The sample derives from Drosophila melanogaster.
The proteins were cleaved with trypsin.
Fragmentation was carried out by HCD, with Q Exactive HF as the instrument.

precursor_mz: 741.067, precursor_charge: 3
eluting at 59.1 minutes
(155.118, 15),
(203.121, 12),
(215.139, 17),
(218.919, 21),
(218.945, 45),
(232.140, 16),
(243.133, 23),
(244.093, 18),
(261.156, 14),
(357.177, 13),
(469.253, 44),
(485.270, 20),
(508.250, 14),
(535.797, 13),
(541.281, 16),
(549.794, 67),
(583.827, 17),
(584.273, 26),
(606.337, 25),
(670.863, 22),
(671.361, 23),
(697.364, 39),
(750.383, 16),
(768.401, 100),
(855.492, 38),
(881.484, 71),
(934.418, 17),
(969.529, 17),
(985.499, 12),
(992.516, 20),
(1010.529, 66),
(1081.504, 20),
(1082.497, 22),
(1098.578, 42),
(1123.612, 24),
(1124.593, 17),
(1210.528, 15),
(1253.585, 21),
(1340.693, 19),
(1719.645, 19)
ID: K[Carbamidomethyl]KLEADINELEIALDHANK
Conf.: very low
Close rivals: KK[Carbamidomethyl]LEADINELEIALDHANK, very low; [Carbamidomethyl]-KKLEADINELEIALDHANK, very low
Identified fragments under the best match:
768.401  y7+
881.484  y8+
549.794  b9++
1010.529  y9+
469.253  y4+
1098.578  b9+
697.364  y6+
855.492  b7+
606.337  b10++
1123.612  y10+
243.133  internal LE
671.361  b11++ 13C
670.863  b11++
485.270  b8++
992.516  y9-H2O+
244.093  internal NE
969.529  b8+
215.139  internal LE-CO
750.383  y7-H2O+
541.281  b9-NH3++
261.156  y2+
357.177  internal INE